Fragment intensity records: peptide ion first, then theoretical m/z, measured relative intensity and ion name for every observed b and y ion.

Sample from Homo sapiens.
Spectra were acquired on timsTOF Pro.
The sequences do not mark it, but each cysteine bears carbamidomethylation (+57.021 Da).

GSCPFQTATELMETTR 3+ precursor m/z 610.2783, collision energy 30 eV
Mz 276.17 Int 627 <y2>
Mz 305.09 Int 634 <b3>
Mz 377.21 Int 455 <y3>
Mz 506.26 Int 958 <y4>
Mz 549.21 Int 607 <b5>
Mz 637.30 Int 1000 <y5>
Mz 677.27 Int 469 <b6>
Mz 750.38 Int 435 <y6>
Mz 762.87 Int 565 <y13(2+)>
Mz 778.32 Int 172 <b7>
Mz 849.36 Int 338 <b8>
Mz 879.42 Int 565 <y7>
Mz 950.40 Int 255 <b9>
Mz 980.47 Int 352 <y8>
Mz 1079.45 Int 427 <b10>
Mz 1152.56 Int 372 <y10>

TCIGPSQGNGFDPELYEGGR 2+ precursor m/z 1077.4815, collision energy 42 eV
Mz 289.16 Int 709 <y3>
Mz 375.17 Int 807 <b3>
Mz 418.20 Int 1000 <y4>
Mz 581.27 Int 914 <y5>
Mz 616.28 Int 634 <b6>
Mz 694.35 Int 387 <y6>
Mz 744.33 Int 667 <b7>
Mz 801.36 Int 860 <b8>
Mz 823.39 Int 387 <y7>
Mz 915.40 Int 452 <b9>
Mz 920.45 Int 850 <y8>
Mz 1035.47 Int 591 <y9>
Mz 1119.49 Int 452 <b11>
Mz 1234.52 Int 495 <b12>
Mz 1239.56 Int 570 <y11>
Mz 1353.61 Int 505 <y12>
Mz 1410.63 Int 452 <y13>

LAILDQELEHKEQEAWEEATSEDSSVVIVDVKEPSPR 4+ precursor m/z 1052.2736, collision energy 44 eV
Mz 298.21 Int 609 <b3>
Mz 406.73 Int 1000 <y7(2+)>
Mz 456.26 Int 323 <y4>
Mz 513.78 Int 699 <y9(2+)>
Mz 526.32 Int 646 <b5>
Mz 585.30 Int 549 <y5>
Mz 654.38 Int 353 <b6>
Mz 713.39 Int 331 <y6>
Mz 774.41 Int 571 <b13(2+)>
Mz 783.42 Int 83 <b7>
Mz 812.46 Int 376 <y7>
Mz 874.45 Int 669 <b15(2+)>
Mz 921.98 Int 602 <y17(2+)>
Mz 927.49 Int 308 <y8>
Mz 972.50 Int 639 <y18(2+)>
Mz 1008.02 Int 428 <y19(2+)>
Mz 1026.56 Int 226 <y9>
Mz 1072.54 Int 188 <y20(2+)>
Mz 1139.64 Int 511 <y10>
Mz 1162.61 Int 301 <b10>
Mz 1182.57 Int 444 <b20(2+)>
Mz 1484.69 Int 414 <b26(2+)>

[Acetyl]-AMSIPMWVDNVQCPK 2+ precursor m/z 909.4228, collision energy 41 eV
Mz 245.10 Int 892 <b2>
Mz 445.21 Int 1000 <b4>
Mz 532.25 Int 951 <y4>
Mz 745.37 Int 843 <y6>
Mz 959.46 Int 323 <y8>
Mz 1073.48 Int 941 <b9>
Mz 1373.63 Int 755 <y11>

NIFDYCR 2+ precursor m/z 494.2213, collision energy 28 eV
Mz 335.15 Int 615 <y2>
Mz 498.21 Int 889 <y3>
Mz 613.24 Int 1000 <y4>
Mz 813.32 Int 85 <b6>
Mz 873.39 Int 590 <y6>